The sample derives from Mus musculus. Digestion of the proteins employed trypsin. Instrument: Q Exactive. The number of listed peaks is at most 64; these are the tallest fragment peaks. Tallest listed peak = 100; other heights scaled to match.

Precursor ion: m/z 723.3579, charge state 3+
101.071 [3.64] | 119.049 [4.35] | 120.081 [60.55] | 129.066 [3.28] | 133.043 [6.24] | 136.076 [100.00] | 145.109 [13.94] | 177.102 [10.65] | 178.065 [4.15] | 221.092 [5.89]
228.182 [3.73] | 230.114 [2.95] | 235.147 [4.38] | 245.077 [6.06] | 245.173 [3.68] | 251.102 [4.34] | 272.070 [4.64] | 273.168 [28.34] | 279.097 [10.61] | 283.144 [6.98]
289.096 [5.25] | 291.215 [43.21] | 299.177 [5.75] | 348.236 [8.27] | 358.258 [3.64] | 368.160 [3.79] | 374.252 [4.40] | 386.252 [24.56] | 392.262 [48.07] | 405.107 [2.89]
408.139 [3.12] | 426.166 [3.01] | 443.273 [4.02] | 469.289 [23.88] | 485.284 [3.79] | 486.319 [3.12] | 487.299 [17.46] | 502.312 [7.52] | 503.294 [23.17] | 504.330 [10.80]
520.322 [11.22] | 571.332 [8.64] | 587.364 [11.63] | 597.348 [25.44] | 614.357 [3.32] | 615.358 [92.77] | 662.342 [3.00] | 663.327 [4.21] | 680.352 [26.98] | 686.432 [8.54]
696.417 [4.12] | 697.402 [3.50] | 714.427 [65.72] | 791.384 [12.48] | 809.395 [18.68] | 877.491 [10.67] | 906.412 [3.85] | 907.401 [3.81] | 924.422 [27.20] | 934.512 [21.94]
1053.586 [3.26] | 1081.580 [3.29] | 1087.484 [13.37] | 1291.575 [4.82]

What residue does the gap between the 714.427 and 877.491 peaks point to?
Subtraction gives 163.064, which matches the residue mass of tyrosine (Y) (163.063).

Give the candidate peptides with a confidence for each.
  [+144.1021]-QITQVYGFYDEC[+57.0215]QTK[+144.1021]	99%

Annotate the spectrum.
ion	m/z
immonium Q	101.071
immonium F	120.081
immonium C(cam)	133.043
immonium Y	136.076
tag ion	145.109
internal-YG	221.092
internal-TQ	230.114
internal-DE	245.077
a1	245.173
internal-YD-CO	251.102
b1	273.168
internal-YD	279.097
internal-C[+57.0215]Q	289.096
y1	291.215
a2	358.258
internal-YGF	368.160
y2-H2O	374.252
b2	386.252
y2	392.262
internal-DEC[+57.0215]	405.107
internal-YDE	408.139
internal-FYD	426.166
b3-H2O	469.289
b3	487.299
y3-H2O	502.312
y3-NH3	503.294
y3	520.322
a4	587.364
b4-H2O	597.348
b4	615.358
y4-H2O	662.342
y4-NH3	663.327
y4	680.352
a5	686.432
b5-H2O	696.417
b5-NH3	697.402
b5	714.427
y5-H2O	791.384
y5	809.395
b6	877.491
y6-H2O	906.412
y6-NH3	907.401
y6	924.422
b7	934.512
a8	1053.586
b8	1081.580
y7	1087.484
y9	1291.575